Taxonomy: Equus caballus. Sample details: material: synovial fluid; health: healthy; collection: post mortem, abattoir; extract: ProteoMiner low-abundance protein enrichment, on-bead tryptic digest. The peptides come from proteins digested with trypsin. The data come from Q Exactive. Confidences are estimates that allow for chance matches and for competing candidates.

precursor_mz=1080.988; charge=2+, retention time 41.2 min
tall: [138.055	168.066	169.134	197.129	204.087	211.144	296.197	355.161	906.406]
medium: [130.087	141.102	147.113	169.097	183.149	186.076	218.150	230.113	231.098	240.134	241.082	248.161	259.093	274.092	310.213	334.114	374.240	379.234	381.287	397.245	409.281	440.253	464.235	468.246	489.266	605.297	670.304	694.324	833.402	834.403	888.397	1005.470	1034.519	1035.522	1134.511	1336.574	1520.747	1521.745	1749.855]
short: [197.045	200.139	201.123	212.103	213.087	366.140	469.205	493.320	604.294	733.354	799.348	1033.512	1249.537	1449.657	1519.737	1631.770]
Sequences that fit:
- EEVPAADLSDQ[Deamidated]VPDTESETK | confident, 99%
Chemical formula: C89H141N21O41
Calculated mass: 2159.9594 Da
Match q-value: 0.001
Neutral mass: 2159.961 Da
Residues whose order the peaks leave open: V3-D7, P13-D14, T15-E16, S17-E18
Labelled peaks: 130.087 y(1)-17, 147.113 y(1), 231.098 a(2), 240.134 int. PAA, 241.082 b(2)-18, 248.161 y(2), 259.093 b(2), 355.161 int. PAAD, 464.235 y(4), 468.246 int. PAADL, 694.324 y(6), 888.397 y(8)-18, 906.406 y(8), 1005.470 y(9), 1134.511 y(10), 1249.537 y(11), 1336.574 y(12), 1449.657 y(13)